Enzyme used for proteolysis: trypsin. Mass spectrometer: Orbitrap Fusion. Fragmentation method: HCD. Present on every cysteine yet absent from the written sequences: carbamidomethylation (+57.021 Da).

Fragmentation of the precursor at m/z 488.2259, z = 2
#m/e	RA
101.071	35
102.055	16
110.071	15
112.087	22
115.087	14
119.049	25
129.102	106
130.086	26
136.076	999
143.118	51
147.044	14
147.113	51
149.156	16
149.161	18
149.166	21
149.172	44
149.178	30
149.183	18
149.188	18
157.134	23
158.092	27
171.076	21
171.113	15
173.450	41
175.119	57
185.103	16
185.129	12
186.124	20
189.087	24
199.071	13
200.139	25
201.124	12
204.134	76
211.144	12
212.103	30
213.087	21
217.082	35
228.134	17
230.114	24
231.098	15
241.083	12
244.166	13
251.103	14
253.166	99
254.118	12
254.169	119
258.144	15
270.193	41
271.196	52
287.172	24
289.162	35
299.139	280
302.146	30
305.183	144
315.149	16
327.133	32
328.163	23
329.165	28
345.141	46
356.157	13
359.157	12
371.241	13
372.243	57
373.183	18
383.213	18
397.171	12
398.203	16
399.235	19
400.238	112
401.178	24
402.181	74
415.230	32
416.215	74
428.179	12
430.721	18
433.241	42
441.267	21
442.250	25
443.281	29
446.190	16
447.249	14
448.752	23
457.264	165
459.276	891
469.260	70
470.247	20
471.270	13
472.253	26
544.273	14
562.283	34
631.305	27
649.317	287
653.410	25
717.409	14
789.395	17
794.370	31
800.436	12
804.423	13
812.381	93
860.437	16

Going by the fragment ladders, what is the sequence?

From precursor m/z 488.2259 and charge 2+, the neutral mass comes to 974.437 Da.

y ladder from the C-terminus, baseline water + proton = 19.018:
y1 147.113: +128.095 = K
y2 204.134: +57.021 = G
y3 305.183: +101.049 = T
y4 433.241: +128.058 = Q
y5 562.283: +129.042 = E
y6 649.317: +87.034 = S
y7 812.381: +163.064 = Y
From the last y ion to the intact peptide (MH+): 163.06 = Y

Calculated mass 974.435 Da; matched peptide YYSEQTGK.

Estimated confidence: 0.99
Fragment annotation: 101.071 -> immonium Q; 102.055 -> immonium E; 129.102 -> y1-H2O; 130.086 -> y1-NH3; 136.076 -> immonium Y; 147.113 -> y1; 186.124 -> y2-H2O; 189.087 -> int SE-CO; 199.071 -> int SE-H2O; 204.134 -> y2; 212.103 -> int QT-H2O; 217.082 -> int SE; 230.114 -> int QT; 251.103 -> int YS; 287.172 -> y3-H2O; 299.139 -> a2; 305.183 -> y3; 327.133 -> b2; 345.141 -> int SEQ; 359.157 -> int EQT; 415.230 -> y4-H2O; 416.215 -> y4-NH3; 433.241 -> y4; 446.190 -> int SEQT; 544.273 -> y5-H2O; 562.283 -> y5; 631.305 -> y6-H2O; 649.317 -> y6; 794.370 -> y7-H2O; 812.381 -> y7